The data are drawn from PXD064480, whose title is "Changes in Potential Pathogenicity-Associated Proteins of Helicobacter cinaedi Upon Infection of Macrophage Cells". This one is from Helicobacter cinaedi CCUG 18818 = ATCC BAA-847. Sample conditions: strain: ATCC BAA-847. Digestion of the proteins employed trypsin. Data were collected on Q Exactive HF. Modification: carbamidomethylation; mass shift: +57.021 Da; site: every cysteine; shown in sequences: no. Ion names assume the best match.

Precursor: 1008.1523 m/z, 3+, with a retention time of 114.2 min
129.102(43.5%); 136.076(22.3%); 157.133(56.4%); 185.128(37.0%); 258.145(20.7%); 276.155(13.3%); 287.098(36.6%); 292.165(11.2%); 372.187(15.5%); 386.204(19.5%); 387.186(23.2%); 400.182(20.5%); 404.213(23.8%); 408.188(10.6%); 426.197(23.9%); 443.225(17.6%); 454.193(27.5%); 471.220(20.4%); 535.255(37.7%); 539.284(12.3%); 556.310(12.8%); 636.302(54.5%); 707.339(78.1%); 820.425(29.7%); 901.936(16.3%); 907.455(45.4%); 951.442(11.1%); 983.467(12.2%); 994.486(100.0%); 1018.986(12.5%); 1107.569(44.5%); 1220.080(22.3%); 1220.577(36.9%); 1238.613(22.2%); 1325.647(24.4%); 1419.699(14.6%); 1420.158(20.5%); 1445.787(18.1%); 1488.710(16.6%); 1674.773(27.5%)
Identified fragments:
| m/z | ion |
|---|---|
| 276.155 | y2 |
| 404.213 | y3 |
| 535.255 | y4 |
| 636.302 | y5 |
| 707.339 | y6 |
| 820.425 | y7 |
| 907.455 | y8 |
| 994.486 | y9 |
| 1107.569 | y10 |
| 1238.613 | y11 |
| 1325.647 | y12 |
| 1488.710 | y13 |
| 1674.773 | y15 |
| 901.936 | y16^2 |
| 983.467 | y17^2 |
| 1018.986 | y18^2 |
| 1220.080 | y22^2 |
| 185.128 | b2 |
| 471.220 | b5 |
| 1220.577 | b12 |
| 129.102 | y1-18 |
| 258.145 | y2-18 |
| 386.204 | y3-18 |
| 387.186 | y3-17 |
| 454.193 | b5-17 |
| 157.133 | a2 |
| 443.225 | a5 |
| 287.098 | internal N(deam)GN |
| 292.165 | internal YK |
| 372.187 | internal GNLS |
| 400.182 | internal N(deam)GNL |
| 136.076 | Imm-Y |
Matches:
  IAN(deam)GNLSESVAYKGEYSMLSSIATMQEK - high
  IANGN(deam)LSESVAYKGEYSMLSSIATMQEK - very low
Positional isomers that this scan does not fully resolve.
Elemental formula: C129H208N32O47S2
Monoisotopic mass: 3021.4311 Da
Share of listed intensity explained: 89%
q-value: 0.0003
From protein: Methyl-accepting chemotaxis protein (HCBAA847_0051, A0AAI8MKM9)
Species: Helicobacter cinaedi
Observed mass: 3021.435 Da
Order taken from the database: I1-A2, N3-N5, S7-V10, G14-E15, E27-K28